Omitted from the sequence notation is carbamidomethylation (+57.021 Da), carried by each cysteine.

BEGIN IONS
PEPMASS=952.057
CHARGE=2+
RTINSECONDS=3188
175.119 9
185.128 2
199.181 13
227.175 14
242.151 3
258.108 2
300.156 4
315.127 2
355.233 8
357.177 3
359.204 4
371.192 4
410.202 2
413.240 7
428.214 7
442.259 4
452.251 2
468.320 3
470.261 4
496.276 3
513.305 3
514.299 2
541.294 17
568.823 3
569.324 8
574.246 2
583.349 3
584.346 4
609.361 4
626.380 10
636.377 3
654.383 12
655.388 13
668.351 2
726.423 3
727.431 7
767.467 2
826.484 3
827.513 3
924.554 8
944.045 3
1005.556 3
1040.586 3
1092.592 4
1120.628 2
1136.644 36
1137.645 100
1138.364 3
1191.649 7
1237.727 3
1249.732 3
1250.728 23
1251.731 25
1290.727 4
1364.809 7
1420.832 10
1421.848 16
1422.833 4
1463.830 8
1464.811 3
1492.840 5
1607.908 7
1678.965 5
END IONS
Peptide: LLADAGLLPDVVHTSLLR - good, 85%
Calculated monoisotopic mass: 1902.0938 Da; Backbone bonds with an ion: 8 of 17; From protein: 2,3-bisphosphoglycerate-dependent phosphoglycerate mutase (gpmA, A0A9R0NQX3); Protein positions: 45-62; Precursor neutral mass: 1902.099 Da
Fragment assignments:
y(1): 175.119
a(2): 199.181
b(2): 227.175
AGL internal: 242.151
ADA internal: 258.108
LAD internal: 300.156
AGLL internal: 355.233
DAGL internal: 357.177
LADA internal: 371.192
b(4): 413.240
a(6): 513.305
b(6): 541.294
y(10)++: 568.823
b(7)-H2O: 636.377
b(7): 654.383
y(6): 726.423
b(8): 767.467
y(8): 924.554
y(10): 1136.644
y(11): 1249.732

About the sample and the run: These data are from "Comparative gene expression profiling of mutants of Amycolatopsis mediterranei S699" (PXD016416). The origin of the sample is Amycolatopsis mediterranei S699. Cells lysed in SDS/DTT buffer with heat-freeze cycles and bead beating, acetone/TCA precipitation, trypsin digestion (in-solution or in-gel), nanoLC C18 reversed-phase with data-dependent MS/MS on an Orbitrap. Sample conditions: material: cells. The peptides result from digestion with trypsin. Instrument used: Q Exactive.